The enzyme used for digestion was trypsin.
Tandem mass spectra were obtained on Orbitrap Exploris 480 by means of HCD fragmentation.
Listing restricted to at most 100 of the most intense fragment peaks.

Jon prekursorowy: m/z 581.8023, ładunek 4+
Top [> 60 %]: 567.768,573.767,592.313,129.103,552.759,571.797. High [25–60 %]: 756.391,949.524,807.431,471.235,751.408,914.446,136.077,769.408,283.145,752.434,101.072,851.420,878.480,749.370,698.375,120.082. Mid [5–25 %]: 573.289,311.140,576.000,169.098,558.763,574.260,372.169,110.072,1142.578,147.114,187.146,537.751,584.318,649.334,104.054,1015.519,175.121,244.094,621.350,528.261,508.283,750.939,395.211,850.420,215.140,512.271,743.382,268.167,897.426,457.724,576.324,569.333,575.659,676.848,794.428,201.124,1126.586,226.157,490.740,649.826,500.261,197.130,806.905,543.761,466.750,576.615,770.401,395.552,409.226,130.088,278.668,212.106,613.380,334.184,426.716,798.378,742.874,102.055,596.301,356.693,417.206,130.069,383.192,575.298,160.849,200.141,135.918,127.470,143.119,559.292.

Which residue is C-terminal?
K = lysine.

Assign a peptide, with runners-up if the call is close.
AYHVIQSDLNPAMKPFPMHK, 0.99

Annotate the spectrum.
ion	m/z
imm(Q)	101.072
imm(M)	104.054
imm(H)	110.072
imm(F)	120.082
y1-H2O	129.103
y1-NH3	130.088
imm(Y)	136.077
y1	147.114
b6^2	356.693
b3	372.169
y10^3	395.211
b8^2	457.724
b4	471.235
y4	512.271
b5	584.318
y10^2	592.313
y11^2	649.334
y6	756.391
y14^2	806.905
b8-NH3	897.426
b8	914.446
y8	1015.519

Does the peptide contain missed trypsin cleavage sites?
Zero.

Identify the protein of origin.
Glycosyltransferase RgtA/B/C/D-like domain-containing protein (C3Y92_07850, A0A4P6HJ83, Solidesulfovibrio carbinolicus), residues 461 to 480.